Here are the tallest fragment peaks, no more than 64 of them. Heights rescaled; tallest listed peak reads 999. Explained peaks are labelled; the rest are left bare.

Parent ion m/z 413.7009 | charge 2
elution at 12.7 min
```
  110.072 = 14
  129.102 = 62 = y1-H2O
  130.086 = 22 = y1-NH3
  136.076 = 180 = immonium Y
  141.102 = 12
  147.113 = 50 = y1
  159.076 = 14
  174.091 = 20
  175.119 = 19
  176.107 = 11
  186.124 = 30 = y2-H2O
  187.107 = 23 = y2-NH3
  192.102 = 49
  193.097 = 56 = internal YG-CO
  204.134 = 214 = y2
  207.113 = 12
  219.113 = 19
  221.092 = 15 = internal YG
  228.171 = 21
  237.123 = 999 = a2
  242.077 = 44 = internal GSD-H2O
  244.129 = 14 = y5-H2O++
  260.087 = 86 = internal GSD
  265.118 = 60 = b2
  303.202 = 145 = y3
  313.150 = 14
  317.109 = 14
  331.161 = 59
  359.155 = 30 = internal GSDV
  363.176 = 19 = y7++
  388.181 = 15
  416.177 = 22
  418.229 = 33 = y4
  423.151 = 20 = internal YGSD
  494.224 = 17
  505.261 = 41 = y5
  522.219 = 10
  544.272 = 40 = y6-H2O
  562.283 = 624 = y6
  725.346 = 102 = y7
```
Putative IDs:
- TYGSDVGK (0.99)
Modified residues: none
Molecular formula: C35H55N9O14
Calculated mass: 825.3868 Da
Matched intensity: 90%

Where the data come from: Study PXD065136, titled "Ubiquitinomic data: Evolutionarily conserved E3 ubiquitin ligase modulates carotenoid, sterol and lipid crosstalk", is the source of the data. The biological material was derived from Phaffia rhodozyma. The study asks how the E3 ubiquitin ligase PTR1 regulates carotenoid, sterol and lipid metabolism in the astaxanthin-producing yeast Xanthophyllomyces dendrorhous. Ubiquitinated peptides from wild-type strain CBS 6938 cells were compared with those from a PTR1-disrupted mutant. The sample: strain: CBS 6938; genotype: wild type; material: cells; time: 12 h culture; extract: K-ε-GG ubiquitin remnant peptide enrichment. Digestion protease: trypsin. Which instrument and fragmentation? Q Exactive HF-X and HCD.